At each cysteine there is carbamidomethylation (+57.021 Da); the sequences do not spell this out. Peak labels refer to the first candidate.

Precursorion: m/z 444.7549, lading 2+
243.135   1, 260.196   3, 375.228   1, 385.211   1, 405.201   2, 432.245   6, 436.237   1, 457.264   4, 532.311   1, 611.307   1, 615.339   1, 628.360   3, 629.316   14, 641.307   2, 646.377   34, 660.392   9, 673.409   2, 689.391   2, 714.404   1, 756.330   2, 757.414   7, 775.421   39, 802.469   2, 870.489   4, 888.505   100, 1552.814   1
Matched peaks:
ion	m/z
y2+	260.196
y3+	375.228
y4+	432.245
y5+	646.377
y6+	775.421
b2+	243.135
b3+	457.264
b5+	629.316
y5-H2O+	628.360
y6-H2O+	757.414
b5-H2O+	611.307
parent-NH3++	436.237
parent+	888.505
Candidate: IEK[+86.0368]GDLK
Confidence in the match: 0.90
PTMs: hydroxyisobutyrylation on K3
Elemental formula: C39H69N9O14
Precursor error: -1.3 ppm
Backbone bonds with an ion: 5 of 6
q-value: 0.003
Order not shown by the fragments: L6-K7

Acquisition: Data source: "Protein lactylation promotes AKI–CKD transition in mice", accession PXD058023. Species of origin: Mus musculus. The study asks whether protein lactylation drives the transition from acute kidney injury to chronic kidney disease in mice. Severe and moderate ischemic AKI models (35 or 25 min bilateral renal ischemia) were compared, and the lactylome of kidney tissue was profiled over time after injury. Sample conditions: material: kidney. Digestion was done with trypsin. Instrument used: timsTOF Pro. Fragment m/z values are singly charged equivalents where a charge could be assigned, and as recorded otherwise.